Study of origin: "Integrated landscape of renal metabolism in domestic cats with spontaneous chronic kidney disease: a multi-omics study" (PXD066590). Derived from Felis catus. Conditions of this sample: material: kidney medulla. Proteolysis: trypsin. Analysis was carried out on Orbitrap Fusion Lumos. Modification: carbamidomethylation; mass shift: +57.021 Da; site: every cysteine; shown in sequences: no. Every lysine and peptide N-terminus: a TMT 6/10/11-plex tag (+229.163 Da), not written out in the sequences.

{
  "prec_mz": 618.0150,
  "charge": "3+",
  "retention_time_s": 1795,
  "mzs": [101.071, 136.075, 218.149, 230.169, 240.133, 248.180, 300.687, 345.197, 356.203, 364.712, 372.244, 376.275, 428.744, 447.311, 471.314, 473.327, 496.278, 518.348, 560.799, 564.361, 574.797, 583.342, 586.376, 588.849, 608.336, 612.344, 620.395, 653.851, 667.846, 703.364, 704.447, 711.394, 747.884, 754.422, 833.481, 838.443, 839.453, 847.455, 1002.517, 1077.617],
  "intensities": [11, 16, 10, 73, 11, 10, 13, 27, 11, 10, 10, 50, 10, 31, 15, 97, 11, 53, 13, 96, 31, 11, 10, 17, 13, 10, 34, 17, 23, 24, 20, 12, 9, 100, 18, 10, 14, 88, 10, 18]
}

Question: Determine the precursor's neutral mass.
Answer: 1851.023 Da; that is (m/z − 1.00728) times 3.

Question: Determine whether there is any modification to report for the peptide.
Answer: The answer is no.

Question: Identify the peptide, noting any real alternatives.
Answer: DVRQQYESVAAK, very high

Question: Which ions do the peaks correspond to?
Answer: 101.07 immonium Q; 136.08 immonium Y; 230.17 intact tag; 300.69 b3^2+; 345.20 b1; 356.20 b4-NH3^2+; 364.71 b4^2+; 376.28 y1; 428.74 b5^2+; 447.31 y2; 518.35 y3; 574.80 b7^2+; 583.34 b3-NH3; 612.34 precursor-NH3^3+; 667.85 b9^2+; 703.36 b10^2+; 704.45 y5; 711.39 b4-NH3; 754.42 y11^2+; 839.45 b5-NH3; 1002.52 b6-NH3

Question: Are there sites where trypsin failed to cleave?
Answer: Yes, 1: after R3.

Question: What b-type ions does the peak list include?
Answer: b1, b3, b4, b5, b7, b9 and b10.

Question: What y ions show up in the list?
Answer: y1, y2, y3, y5 and y11.

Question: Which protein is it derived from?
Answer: Vimentin (VIM, A0ABI7YXG4), residues 271 to 282.